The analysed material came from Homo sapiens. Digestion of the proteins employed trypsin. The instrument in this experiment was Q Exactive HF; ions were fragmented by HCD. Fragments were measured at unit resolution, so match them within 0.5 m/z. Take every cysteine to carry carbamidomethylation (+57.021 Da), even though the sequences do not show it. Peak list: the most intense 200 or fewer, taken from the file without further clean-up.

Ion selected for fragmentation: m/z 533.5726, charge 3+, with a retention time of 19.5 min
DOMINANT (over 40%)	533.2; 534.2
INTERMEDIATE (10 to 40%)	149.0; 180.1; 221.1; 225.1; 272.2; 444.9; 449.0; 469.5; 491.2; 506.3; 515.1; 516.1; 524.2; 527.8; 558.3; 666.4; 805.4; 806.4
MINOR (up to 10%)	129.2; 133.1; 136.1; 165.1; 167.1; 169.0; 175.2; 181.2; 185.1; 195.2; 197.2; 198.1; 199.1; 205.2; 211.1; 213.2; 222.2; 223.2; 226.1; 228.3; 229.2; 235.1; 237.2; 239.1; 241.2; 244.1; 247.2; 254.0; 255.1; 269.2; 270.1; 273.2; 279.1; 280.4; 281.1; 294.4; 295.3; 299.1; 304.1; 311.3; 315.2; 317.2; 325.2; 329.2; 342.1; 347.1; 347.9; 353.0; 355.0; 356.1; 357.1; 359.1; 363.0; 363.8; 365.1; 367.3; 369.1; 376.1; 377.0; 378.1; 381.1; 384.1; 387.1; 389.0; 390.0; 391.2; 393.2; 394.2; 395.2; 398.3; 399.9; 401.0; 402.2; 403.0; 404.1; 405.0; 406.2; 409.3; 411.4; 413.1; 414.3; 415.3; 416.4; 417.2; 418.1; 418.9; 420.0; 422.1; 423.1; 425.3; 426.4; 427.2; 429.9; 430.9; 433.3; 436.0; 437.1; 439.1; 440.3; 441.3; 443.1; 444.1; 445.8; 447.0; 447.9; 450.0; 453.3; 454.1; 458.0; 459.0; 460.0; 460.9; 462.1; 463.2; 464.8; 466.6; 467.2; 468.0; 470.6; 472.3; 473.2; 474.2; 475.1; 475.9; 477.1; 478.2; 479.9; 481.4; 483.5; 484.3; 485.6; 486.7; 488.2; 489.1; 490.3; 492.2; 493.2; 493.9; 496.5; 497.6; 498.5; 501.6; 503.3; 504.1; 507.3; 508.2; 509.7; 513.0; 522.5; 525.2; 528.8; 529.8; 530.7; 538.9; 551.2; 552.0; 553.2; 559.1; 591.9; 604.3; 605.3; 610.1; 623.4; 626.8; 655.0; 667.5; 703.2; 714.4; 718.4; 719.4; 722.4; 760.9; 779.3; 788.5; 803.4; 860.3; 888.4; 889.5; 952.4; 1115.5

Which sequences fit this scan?
QSMHGPTGHCPHPR
Confidence: 99%

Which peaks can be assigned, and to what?
175.2,y1+
272.2,y2+
347.1,b3+
409.3,y3+
430.9,y7++
481.4,y8++
506.3,y4+
507.3,y4+ iso1
527.8,precursor-H2O+++
529.8,y9++
558.3,y10++
626.8,y11++
666.4,y5+
667.5,y5+ iso1
803.4,y6+
860.3,y7+
1115.5,y10+

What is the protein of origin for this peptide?
C-Maf-inducing protein (CMIP, Q8IY22), residues 309 to 322.

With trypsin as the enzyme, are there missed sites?
Zero.

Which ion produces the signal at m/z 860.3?
m/z 860.3 is due to y7+, that is, the last 7 residues (GHCPHPR), charge 1+.